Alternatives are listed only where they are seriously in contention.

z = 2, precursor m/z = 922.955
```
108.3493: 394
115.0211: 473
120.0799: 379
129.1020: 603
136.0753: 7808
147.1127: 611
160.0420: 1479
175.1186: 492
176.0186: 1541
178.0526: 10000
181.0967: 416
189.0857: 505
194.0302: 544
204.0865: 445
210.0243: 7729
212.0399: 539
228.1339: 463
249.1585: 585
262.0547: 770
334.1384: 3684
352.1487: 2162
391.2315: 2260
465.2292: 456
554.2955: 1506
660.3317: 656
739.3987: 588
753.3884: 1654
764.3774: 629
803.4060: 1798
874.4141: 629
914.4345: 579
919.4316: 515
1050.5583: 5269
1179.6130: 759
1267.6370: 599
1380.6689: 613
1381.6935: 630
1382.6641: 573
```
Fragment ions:
120.0799	imm(F)
129.1020	y1-H2O
136.0753	imm(Y)
147.1127	y1
189.0857	b2
228.1339	internal LN
334.1384	b3-H2O
352.1487	b3
391.2315	y3
465.2292	b4
554.2955	y4
660.3317	internal PTVAQY
753.3884	y6
914.4345	p-NH3^2+
1050.5583	y9
1179.6130	y10
1380.6689	y12
Sequence: STYLNSEPTVAQYPFK
Probability: 0.99
Also possible: -
Formula: C85H125N19O27
Calculated mass: 1843.8992 Da
Intensity explained: 49%
Bond coverage: 9 of 15
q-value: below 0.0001
Protein's organism: Homo sapiens
Stretches of unproven order: S1-T2, N5-S6, P8-V10, A11-Q12, P14-F15

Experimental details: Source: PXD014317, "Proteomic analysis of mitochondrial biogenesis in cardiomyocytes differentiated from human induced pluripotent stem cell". Species listed for the study: Homo sapiens and Mus musculus. The proteins were cleaved with trypsin. Mass spectrometer: Q Exactive.